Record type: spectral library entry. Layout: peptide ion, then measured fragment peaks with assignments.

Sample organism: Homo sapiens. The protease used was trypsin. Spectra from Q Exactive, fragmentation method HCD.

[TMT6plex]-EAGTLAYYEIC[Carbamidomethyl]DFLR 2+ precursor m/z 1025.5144
BEGIN PEAKS
101.071 [11.57%]
110.072 [42.52%]
120.081 [31.22%] (imm(F))
136.076 [38.06%] (imm(Y))
138.055 [8.54%]
159.092 [10.02%]
175.119 [74.78%] (y1)
188.160 [9.09%]
200.103 [11.86%]
230.171 [100.00%] (intact tag)
244.093 [8.90%]
248.181 [10.16%]
253.093 [9.93%]
258.109 [13.27%]
276.065 [8.62%]
284.125 [25.91%]
290.146 [17.20%]
329.147 [9.46%]
329.240 [11.01%]
331.218 [25.89%] (a1)
359.213 [46.14%] (b1)
376.276 [35.65%]
385.736 [15.79%]
421.255 [13.26%]
430.247 [17.81%] (b2)
435.272 [56.00%] (y3)
458.283 [17.30%]
463.308 [15.05%]
487.270 [14.48%] (b3)
544.366 [14.98%]
560.327 [11.04%] (a4)
586.341 [46.91%]
588.321 [32.06%] (b4)
592.353 [18.65%]
617.298 [9.97%]
673.410 [10.57%] (a5)
691.424 [9.05%]
699.426 [32.28%]
701.409 [31.77%] (b5)
770.468 [43.96%]
772.445 [50.27%] (b6)
787.408 [27.52%]
788.408 [29.44%]
823.411 [19.20%] (y6)
841.500 [77.40%]
902.434 [17.66%]
903.435 [19.28%]
935.505 [28.76%] (b7)
954.587 [23.59%]
955.590 [25.97%]
1017.008 [9.19%] (precursor-NH3++)
1039.495 [8.54%]
1040.491 [12.11%]
1098.569 [10.93%] (b8)
1115.518 [8.80%] (y8)
1203.556 [14.74%]
1227.612 [19.94%] (b9)
1278.582 [12.73%] (y9)
1318.590 [9.72%]
1349.622 [16.94%] (y10)
1462.701 [9.54%] (y11)
1620.779 [9.05%] (y13)
1691.809 [15.94%] (y14)
1892.899 [24.16%]
END PEAKS
Match confidence: 99%

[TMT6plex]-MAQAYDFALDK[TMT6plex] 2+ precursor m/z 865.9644
BEGIN PEAKS
110.072 [14.53%]
120.081 [6.74%] (imm(F))
136.076 [7.23%] (imm(Y))
173.150 [6.30%]
175.119 [10.73%]
175.157 [6.49%]
186.154 [3.92%]
188.160 [5.32%]
229.168 [3.37%]
230.171 [100.00%] (intact tag)
248.182 [4.80%]
304.162 [8.85%]
315.260 [5.99%]
331.219 [9.77%]
333.216 [9.22%] (a1)
343.256 [7.75%]
345.199 [5.00%]
361.211 [20.00%] (b1)
376.277 [57.03%] (y1)
416.235 [6.10%]
432.249 [13.48%] (b2)
433.301 [3.34%]
463.309 [4.35%]
473.332 [3.47%]
491.304 [6.27%] (y2)
494.281 [9.11%]
505.322 [5.62%]
560.308 [16.67%] (b3)
588.336 [3.77%]
602.374 [4.42%]
604.387 [7.73%] (y3)
606.344 [4.98%]
607.361 [7.48%]
631.344 [10.17%] (b4)
633.329 [6.23%]
637.307 [4.45%]
667.397 [3.24%]
673.410 [9.19%]
675.425 [5.70%] (y4)
692.383 [3.26%]
736.408 [21.56%]
770.463 [42.21%]
788.451 [5.22%]
794.397 [3.71%]
822.496 [13.71%] (y5)
831.978 [3.69%]
849.497 [19.24%]
850.488 [5.18%]
878.443 [3.89%]
883.541 [3.79%]
909.436 [18.99%] (b6)
937.516 [5.34%] (y6)
962.580 [10.59%]
1056.506 [4.85%] (b7)
1100.581 [4.58%] (y7)
1127.537 [7.79%] (b8)
1218.641 [4.87%]
1355.648 [6.02%] (b10)
1370.703 [4.67%] (y10)
1387.684 [6.84%]
1571.815 [3.81%]
1572.799 [10.40%]
1573.807 [13.31%]
1577.792 [4.13%]
END PEAKS
Match confidence: 99%